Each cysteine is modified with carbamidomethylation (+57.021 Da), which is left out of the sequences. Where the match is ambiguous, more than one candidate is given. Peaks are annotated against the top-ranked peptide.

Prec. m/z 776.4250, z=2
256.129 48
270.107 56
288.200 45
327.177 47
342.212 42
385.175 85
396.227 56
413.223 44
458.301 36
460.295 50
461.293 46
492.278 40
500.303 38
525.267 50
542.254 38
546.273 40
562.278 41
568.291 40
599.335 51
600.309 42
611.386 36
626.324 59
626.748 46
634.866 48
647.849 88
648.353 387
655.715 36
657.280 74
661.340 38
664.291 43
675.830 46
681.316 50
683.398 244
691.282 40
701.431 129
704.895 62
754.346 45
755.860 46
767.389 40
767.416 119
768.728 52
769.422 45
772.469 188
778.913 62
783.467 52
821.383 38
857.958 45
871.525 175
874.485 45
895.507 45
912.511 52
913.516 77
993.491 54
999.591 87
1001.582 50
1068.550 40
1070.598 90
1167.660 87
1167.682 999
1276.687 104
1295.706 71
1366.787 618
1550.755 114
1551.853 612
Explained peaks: {"a_3": 256.129, "y_2": 288.200, "y_3-NH3": 342.212, "b_4": 385.175, "PAQV internal": 396.227, "y_4": 460.295, "y_10++": 500.303, "y_13++": 634.866, "b_7-NH3": 664.291, "b_7": 681.316, "y_14++": 683.398, "y_7": 701.431, "p-H2O++": 767.416, "y_8": 772.469, "y_9": 871.525, "b_11": 993.491, "y_10": 999.591, "y_12": 1167.682, "p": 1551.853}
Peptide candidates: {"GEPTPAQVAAAVTAIR": "99%"}
Mods: none
Molecular formula: C67H114N20O22
Error: -4.0 ppm
Explained intensity: 49%
Backbone bonds with an ion: 10 of 15
Organism: Caulobacter vibrioides
Precursor neutral mass: 1550.835 Da

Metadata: This one is from Caulobacter vibrioides NA1000. Sample conditions: strain: NA1000; material: whole cells. Proteins were cut into peptides with trypsin. Instrument = timsTOF Pro.